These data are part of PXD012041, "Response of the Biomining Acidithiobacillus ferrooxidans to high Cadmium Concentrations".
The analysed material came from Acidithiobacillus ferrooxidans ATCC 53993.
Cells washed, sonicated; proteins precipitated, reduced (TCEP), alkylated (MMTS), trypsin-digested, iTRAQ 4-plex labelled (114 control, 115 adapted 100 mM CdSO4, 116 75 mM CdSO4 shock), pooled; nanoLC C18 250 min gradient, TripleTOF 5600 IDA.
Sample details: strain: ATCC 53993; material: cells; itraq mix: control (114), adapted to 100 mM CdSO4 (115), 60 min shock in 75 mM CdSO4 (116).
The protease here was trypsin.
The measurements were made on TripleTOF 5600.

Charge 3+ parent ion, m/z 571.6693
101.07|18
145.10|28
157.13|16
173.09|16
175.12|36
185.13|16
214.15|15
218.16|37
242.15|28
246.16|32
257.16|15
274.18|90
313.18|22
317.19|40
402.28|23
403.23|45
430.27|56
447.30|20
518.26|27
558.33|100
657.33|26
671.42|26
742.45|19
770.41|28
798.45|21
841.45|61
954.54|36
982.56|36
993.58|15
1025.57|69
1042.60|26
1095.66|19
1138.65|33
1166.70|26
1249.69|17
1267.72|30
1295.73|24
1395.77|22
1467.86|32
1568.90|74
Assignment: [iTRAQ4plex]-TALQIALAIRDEVR (near certain, 99%)
Formula: C72[13C]3H133N22[15N]O22
Calculated monoisotopic mass: 1712.0067 Da
Precursor error: -12.0 ppm
Intensity explained: 72%
Backbone bonds with an ion: 10 of 13
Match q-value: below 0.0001
Protein: 5-methyltetrahydropteroyltriglutamate--homocysteine methyltransferase (metE, B5ELU7)
Protein's organism: Acidithiobacillus ferrooxidans
Precursor neutral mass: 1711.986 Da
Ion assignments: 157.13 = int. AL-CO, 175.12 = y1, 185.13 = int. AL, 214.15 = int. LQ-CO, 218.16 = a1, 242.15 = int. LQ, 246.16 = b1, 257.16 = y2-NH3, 274.18 = y2, 313.18 = int. ALQ, 317.19 = b2, 402.28 = a3, 403.23 = y3, 430.27 = b3, 518.26 = y4, 558.33 = b4, 657.33 = y5-NH3, 671.42 = b5, 742.45 = b6, 770.41 = y6-NH3, 841.45 = y7-NH3, 954.54 = y8-NH3, 1025.57 = y9-NH3, 1042.60 = y9, 1138.65 = y10-NH3, 1467.86 = y13